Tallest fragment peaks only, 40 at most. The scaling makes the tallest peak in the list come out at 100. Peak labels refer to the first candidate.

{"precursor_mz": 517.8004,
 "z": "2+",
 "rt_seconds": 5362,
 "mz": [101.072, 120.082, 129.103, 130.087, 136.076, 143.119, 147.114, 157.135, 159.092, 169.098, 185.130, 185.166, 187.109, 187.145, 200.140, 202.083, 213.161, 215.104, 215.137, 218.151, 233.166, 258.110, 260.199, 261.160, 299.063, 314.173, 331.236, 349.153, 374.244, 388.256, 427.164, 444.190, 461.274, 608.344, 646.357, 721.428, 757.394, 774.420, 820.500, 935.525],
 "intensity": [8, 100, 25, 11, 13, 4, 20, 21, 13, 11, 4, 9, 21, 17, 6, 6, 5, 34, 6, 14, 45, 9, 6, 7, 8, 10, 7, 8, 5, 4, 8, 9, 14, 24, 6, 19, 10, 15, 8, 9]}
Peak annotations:
147.11 → y1
260.20 → y2
374.24 → y3
461.27 → y4
608.34 → y5
721.43 → y6
820.50 → y7
935.53 → y8
215.10 → b2
314.17 → b3
129.10 → y1-18
130.09 → y1-17
757.39 → b7-18
187.11 → a2
185.17 → internal VL-28
202.08 → internal SN
213.16 → internal VL
233.17 → internal LF-28
261.16 → internal LF
349.15 → internal FSN
120.08 → imm F
Best candidate: VDVLFSNIK
Chance of being right: 99%
PTMs: none
Calculated mass: 1033.5808 Da
Mass error: +5.3 ppm
Protein's organism: Candida albicans
Residues the ladder does not order: none

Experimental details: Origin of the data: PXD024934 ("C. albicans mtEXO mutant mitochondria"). Sampled organism(s): Candida albicans. Isolated mitochondria; filter-aided sample preparation with trypsin digestion on 30 kDa spin filters; LC-MS/MS on an LTQ Orbitrap Elite. Conditions of this sample: material: isolated mitochondria; extract: FASP trypsin digest. Proteins were cut into peptides with trypsin. Fragmentation was carried out by HCD, with LTQ Orbitrap Elite as the instrument.